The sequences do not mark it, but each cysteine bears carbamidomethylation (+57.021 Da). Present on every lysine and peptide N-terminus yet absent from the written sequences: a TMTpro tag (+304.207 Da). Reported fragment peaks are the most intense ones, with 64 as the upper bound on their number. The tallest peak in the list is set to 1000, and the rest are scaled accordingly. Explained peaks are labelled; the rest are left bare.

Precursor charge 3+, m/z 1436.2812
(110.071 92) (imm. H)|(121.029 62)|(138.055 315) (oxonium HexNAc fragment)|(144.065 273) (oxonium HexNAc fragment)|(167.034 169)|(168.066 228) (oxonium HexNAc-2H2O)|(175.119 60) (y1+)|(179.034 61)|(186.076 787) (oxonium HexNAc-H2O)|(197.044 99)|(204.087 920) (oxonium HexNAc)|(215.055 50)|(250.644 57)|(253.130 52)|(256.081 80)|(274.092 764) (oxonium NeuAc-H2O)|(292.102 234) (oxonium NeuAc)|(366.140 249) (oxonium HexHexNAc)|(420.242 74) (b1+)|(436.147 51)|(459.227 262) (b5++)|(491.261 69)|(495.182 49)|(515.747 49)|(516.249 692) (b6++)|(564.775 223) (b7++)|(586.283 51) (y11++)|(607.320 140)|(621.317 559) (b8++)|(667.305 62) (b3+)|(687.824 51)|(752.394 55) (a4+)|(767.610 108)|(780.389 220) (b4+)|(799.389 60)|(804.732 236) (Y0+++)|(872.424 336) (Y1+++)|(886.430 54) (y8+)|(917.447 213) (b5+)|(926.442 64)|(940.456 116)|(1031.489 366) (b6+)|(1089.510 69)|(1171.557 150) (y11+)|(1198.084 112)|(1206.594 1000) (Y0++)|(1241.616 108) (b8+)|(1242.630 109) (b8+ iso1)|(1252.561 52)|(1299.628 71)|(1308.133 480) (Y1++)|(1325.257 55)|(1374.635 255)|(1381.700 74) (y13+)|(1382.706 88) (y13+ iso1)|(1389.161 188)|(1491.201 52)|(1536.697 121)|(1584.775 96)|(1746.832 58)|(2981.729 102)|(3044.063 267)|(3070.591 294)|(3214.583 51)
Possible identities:
- DCSIHNPLPTSPPTGETER and O-linked sugar of composition HexNAc2Hex2NeuAc4 (+1894.646 Da), position not fixed by the fragments: good

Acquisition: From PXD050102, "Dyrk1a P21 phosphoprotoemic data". The origin of the sample is Mus musculus. The digest was prepared with trypsin. Recorded with HCD fragmentation (instrument: Orbitrap Fusion).